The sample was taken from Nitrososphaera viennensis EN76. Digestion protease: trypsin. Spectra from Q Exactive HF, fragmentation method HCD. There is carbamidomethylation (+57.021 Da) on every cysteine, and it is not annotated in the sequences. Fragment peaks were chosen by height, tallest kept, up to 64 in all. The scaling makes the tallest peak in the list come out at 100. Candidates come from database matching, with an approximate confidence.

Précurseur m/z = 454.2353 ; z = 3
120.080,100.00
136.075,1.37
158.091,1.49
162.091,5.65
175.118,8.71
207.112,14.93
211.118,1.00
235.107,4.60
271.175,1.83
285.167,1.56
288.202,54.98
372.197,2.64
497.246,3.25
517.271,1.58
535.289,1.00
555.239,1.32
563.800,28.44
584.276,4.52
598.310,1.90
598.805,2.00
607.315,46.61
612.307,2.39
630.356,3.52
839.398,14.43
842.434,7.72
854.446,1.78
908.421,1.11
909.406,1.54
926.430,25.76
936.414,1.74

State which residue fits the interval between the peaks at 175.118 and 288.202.
They sit 113.084 apart, and that matches leucine or isoleucine (L/I) (residue mass 113.084).

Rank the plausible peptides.
FSGARPDINDIR
How sure: confident, 99%

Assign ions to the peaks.
imm. F = 120.080, y1-NH3 = 158.091, y1 = 175.118, a2 = 207.112, b2 = 235.107, y2-NH3 = 271.175, int GAR = 285.167, y2 = 288.202, int SGAR = 372.197, y4 = 517.271, y9(2+) = 535.289, int PDIND = 555.239, y10(2+) = 563.800, b6-H2O = 598.310, y11-NH3(2+) = 598.805, y11(2+) = 607.315, y5 = 630.356, y7 = 842.434